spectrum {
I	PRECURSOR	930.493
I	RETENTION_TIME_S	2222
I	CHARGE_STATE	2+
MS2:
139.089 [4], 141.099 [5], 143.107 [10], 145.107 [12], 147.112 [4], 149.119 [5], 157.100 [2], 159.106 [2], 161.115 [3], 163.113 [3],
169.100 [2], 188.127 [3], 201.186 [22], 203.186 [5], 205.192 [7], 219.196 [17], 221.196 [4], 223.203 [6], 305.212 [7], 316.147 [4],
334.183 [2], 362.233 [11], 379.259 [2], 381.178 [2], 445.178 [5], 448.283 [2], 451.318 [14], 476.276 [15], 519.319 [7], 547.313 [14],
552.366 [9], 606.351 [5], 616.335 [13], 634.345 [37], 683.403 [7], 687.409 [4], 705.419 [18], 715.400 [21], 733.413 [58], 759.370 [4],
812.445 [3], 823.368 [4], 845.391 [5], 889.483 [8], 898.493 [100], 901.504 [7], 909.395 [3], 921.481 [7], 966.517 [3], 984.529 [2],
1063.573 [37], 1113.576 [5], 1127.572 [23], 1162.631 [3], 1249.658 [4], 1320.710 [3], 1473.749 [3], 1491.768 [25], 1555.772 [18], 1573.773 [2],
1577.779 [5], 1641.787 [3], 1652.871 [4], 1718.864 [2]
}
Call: (itraq8)-GNASVPAM(ox)EMTK(itraq8)
ID confidence: 0.99
PTMs: an iTRAQ 8-plex tag on the N-terminus, oxidation on M8 and an iTRAQ 8-plex tag on K12
Monoisotopic mass: 1858.9742 Da
Explained intensity: 66%
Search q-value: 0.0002
Fragment annotation:
305.212 whole tag
362.233 b1
445.178 internal PAM(ox)E
448.283 a2
451.318 y1
476.276 b2
519.319 a3
547.313 b3
552.366 y2
606.351 a4
616.335 b4-H2O
634.345 b4
683.403 y3
705.419 a5
715.400 b5-H2O
733.413 b5
812.445 y4
898.493 parent-CH4SO^2+
901.504 b7
921.481 parent-H2O^2+
966.517 y6-CH4SO
1063.573 y7-CH4SO
1113.576 b9-CH4SO
1127.572 y7
1320.710 y10-CH4SO

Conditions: Species in the dataset: Lupinus albus and Lupinus mutabilis. The study asks how sugar starvation and asparagine feeding change the proteome of lupin embryonic axes, with a focus on lipid breakdown, peroxisomes and autophagy. Embryonic axes of white lupin and Andean lupin were isolated from imbibed seeds and cultured for 96 h in the dark on Heller medium with or without 60 mM sucrose, each with or without 35 mM asparagine. Proteins were compared by multiplexed iTRAQ labelling in three independent experiments. Sample details: material: embryonic axes; time: 96 h in vitro culture; medium: Heller medium. Digestion enzyme: trypsin. Mass spectrometer used: Q Exactive.